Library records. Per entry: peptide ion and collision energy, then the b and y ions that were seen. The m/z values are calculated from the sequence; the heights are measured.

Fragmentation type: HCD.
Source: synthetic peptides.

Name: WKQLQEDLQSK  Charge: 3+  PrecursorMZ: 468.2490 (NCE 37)
mz=147.113 int=100 [y1]
mz=222.124 int=12 [b3++]
mz=234.145 int=77 [y2]
mz=278.666 int=8 [b4++]
mz=315.182 int=20 [b2]
mz=362.203 int=27 [y3]
mz=443.240 int=39 [b3]
mz=475.287 int=47 [y4]
mz=556.324 int=11 [b4]
mz=590.314 int=45 [y5]
mz=719.357 int=36 [y6]
mz=847.416 int=14 [y7]
mz=960.500 int=6 [y8]

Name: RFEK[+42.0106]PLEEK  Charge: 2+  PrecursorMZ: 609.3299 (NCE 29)
mz=147.113 int=44 [y1]
mz=276.155 int=41 [y2]
mz=302.166 int=20 [b4++]
mz=304.177 int=2 [b2]
mz=350.692 int=16 [b5++]
mz=405.198 int=16 [y3]
mz=407.235 int=2 [b6++]
mz=433.219 int=18 [b3]
mz=471.756 int=6 [b7++]
mz=518.282 int=4 [y4]
mz=536.277 int=4 [b8++]
mz=603.325 int=79 [b4]
mz=615.335 int=24 [y5]
mz=700.378 int=2 [b5]
mz=813.462 int=53 [b6]
mz=942.504 int=100 [b7]
mz=1061.551 int=2 [y8]
mz=1071.547 int=64 [b8]

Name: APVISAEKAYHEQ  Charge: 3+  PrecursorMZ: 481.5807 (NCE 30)
mz=147.076 int=18 [y1]
mz=169.097 int=31 [b2]
mz=268.166 int=10 [b3]
mz=276.119 int=8 [y2]
mz=324.143 int=3 [y5++]
mz=381.250 int=2 [b4]
mz=388.190 int=7 [y6++]
mz=398.732 int=2 [b8++]
mz=413.178 int=16 [y3]
mz=452.712 int=3 [y7++]
mz=468.282 int=3 [b5]
mz=488.230 int=11 [y8++]
mz=531.746 int=57 [y9++]
mz=576.241 int=13 [y4]
mz=588.288 int=100 [y10++]
mz=637.822 int=70 [y11++]
mz=647.278 int=28 [y5]
mz=686.349 int=28 [y12++]
mz=775.373 int=11 [y6]
mz=904.416 int=7 [y7]
mz=975.453 int=8 [y8]
mz=1062.485 int=28 [y9]
mz=1175.569 int=5 [y10]

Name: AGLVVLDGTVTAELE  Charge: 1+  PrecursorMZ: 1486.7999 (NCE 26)
mz=440.287 int=53 [b5]
mz=668.398 int=44 [b7]
mz=826.467 int=74 [b9]
mz=925.535 int=98 [b10]
mz=1026.583 int=91 [b11]
mz=1097.620 int=44 [b12]
mz=1226.663 int=100 [b13]
mz=1339.747 int=49 [b14]

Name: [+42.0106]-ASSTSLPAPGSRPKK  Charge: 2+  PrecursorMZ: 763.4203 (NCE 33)
mz=147.113 int=1 [y1]
mz=201.087 int=4 [b2]
mz=288.119 int=8 [b3]
mz=372.261 int=2 [y3]
mz=385.238 int=9 [y7++]
mz=389.167 int=4 [b4]
mz=420.756 int=1 [y8++]
mz=469.283 int=7 [y9++]
mz=476.199 int=2 [b5]
mz=525.825 int=2 [y10++]
mz=672.415 int=1 [y6]
mz=769.468 int=24 [y7]
mz=840.505 int=6 [y8]
mz=937.558 int=100 [y9]
mz=1050.642 int=6 [y10]
mz=1137.674 int=7 [y11]
mz=1238.722 int=2 [y12]

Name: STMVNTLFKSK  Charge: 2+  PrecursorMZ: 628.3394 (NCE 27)
mz=147.113 int=12 [y1]
mz=189.087 int=38 [b2]
mz=234.145 int=25 [y2]
mz=320.127 int=38 [b3]
mz=362.240 int=19 [y3]
mz=419.196 int=12 [b4]
mz=468.779 int=12 [y8++]
mz=509.308 int=19 [y4]
mz=534.299 int=62 [y9++]
mz=584.823 int=25 [y10++]
mz=622.392 int=12 [y5]
mz=723.440 int=25 [y6]
mz=837.483 int=100 [y7]
mz=936.551 int=69 [y8]
mz=1067.592 int=38 [y9]

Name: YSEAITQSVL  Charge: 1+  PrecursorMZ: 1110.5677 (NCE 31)
mz=251.103 int=26 [b2]
mz=318.202 int=6 [y3]
mz=380.145 int=27 [b3]
mz=451.182 int=100 [b4]
mz=547.309 int=7 [y5]
mz=564.266 int=18 [b5]
mz=665.314 int=11 [b6]
mz=793.373 int=7 [b7]
mz=880.405 int=9 [b8]

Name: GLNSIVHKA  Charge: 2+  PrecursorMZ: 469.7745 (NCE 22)
mz=171.113 int=42 [b2]
mz=218.150 int=32 [y2]
mz=285.156 int=15 [b3]
mz=355.209 int=27 [y3]
mz=372.188 int=15 [b4]
mz=384.722 int=74 [y7++]
mz=425.251 int=14 [b8++]
mz=441.264 int=9 [y8++]
mz=454.277 int=47 [y4]
mz=485.272 int=6 [b5]
mz=567.361 int=21 [y5]
mz=584.340 int=7 [b6]
mz=654.393 int=51 [y6]
mz=768.436 int=100 [y7]

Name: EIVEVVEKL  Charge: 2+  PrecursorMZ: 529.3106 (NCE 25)
mz=132.102 int=20 [y1]
mz=243.134 int=84 [b2]
mz=260.197 int=24 [y2]
mz=342.202 int=11 [b3]
mz=358.713 int=3 [y6++]
mz=389.239 int=28 [y3]
mz=408.247 int=33 [y7++]
mz=471.245 int=6 [b4]
mz=488.308 int=65 [y4]
mz=570.313 int=10 [b5]
mz=587.376 int=58 [y5]
mz=669.382 int=5 [b6]
mz=716.419 int=80 [y6]
mz=798.424 int=5 [b7]
mz=815.487 int=100 [y7]
mz=928.571 int=2 [y8]

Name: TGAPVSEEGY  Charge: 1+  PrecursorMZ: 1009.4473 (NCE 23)
mz=327.166 int=3 [b4]
mz=368.145 int=3 [y3]
mz=426.235 int=23 [b5]
mz=513.267 int=11 [b6]
mz=584.220 int=14 [y5]
mz=642.309 int=27 [b7]
mz=771.352 int=45 [b8]
mz=780.341 int=100 [y7]
mz=828.373 int=20 [b9]
mz=851.378 int=14 [y8]
mz=908.400 int=1 [y9]

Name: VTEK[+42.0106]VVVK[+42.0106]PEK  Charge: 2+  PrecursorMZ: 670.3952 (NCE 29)
mz=147.113 int=9 [y1]
mz=201.123 int=17 [b2]
mz=373.208 int=93 [y3]
mz=500.271 int=36 [b4]
mz=505.816 int=25 [y8++]
mz=543.314 int=46 [y4]
mz=570.337 int=5 [y9++]
mz=599.340 int=22 [b5]
mz=620.861 int=6 [y10++]
mz=642.382 int=58 [y5]
mz=698.408 int=16 [b6]
mz=741.451 int=100 [y6]
mz=840.519 int=96 [y7]
mz=1010.624 int=28 [y8]
mz=1139.667 int=34 [y9]
mz=1240.715 int=6 [y10]

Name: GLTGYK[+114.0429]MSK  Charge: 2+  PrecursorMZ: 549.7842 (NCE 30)
mz=147.113 int=15 [y1]
mz=171.113 int=38 [b2]
mz=234.145 int=17 [y2]
mz=272.160 int=15 [b3]
mz=329.182 int=2 [b4]
mz=365.185 int=18 [y3]
mz=385.697 int=6 [y5++]
mz=414.208 int=6 [y6++]
mz=464.731 int=66 [y7++]
mz=492.245 int=3 [b5]
mz=521.273 int=7 [y8++]
mz=607.323 int=29 [y4]
mz=734.383 int=2 [b6]
mz=770.387 int=29 [y5]
mz=827.408 int=84 [y6]
mz=865.424 int=2 [b7]
mz=928.456 int=100 [y7]
mz=952.456 int=3 [b8]

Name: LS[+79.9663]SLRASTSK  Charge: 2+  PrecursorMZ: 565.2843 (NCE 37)
mz=147.113 int=100 [y1]
mz=234.145 int=72 [y2]
mz=335.193 int=17 [y3]
mz=422.225 int=11 [y4]
mz=425.243 int=15 [y8++]
mz=493.262 int=29 [y5]
mz=649.363 int=14 [y6]
mz=762.447 int=13 [y7]
mz=849.479 int=28 [y8]

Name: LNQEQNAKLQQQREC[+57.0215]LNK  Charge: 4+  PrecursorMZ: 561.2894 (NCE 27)
mz=147.113 int=10 [y1]
mz=228.134 int=18 [b2]
mz=261.156 int=10 [y2]
mz=356.193 int=7 [b3]
mz=474.240 int=11 [y7++]
mz=485.235 int=7 [b4]
mz=520.280 int=19 [b9++]
mz=534.270 int=4 [y4]
mz=538.269 int=23 [y8++]
mz=543.955 int=13 [y13+++]
mz=586.641 int=5 [y14+++]
mz=602.299 int=43 [y9++]
mz=613.294 int=7 [b5]
mz=623.639 int=18 [b15+++]
mz=629.655 int=6 [y15+++]
mz=648.339 int=5 [b11++]
mz=658.841 int=100 [y10++]
mz=661.334 int=15 [b16+++]
mz=672.341 int=36 [y16+++]
mz=699.348 int=38 [b17+++]
mz=710.355 int=71 [y17+++]
mz=712.368 int=4 [b12++]
mz=815.428 int=27 [y13++]
mz=879.457 int=18 [y14++]
mz=926.469 int=10 [b8]
mz=934.955 int=5 [b15++]
mz=943.979 int=24 [y15++]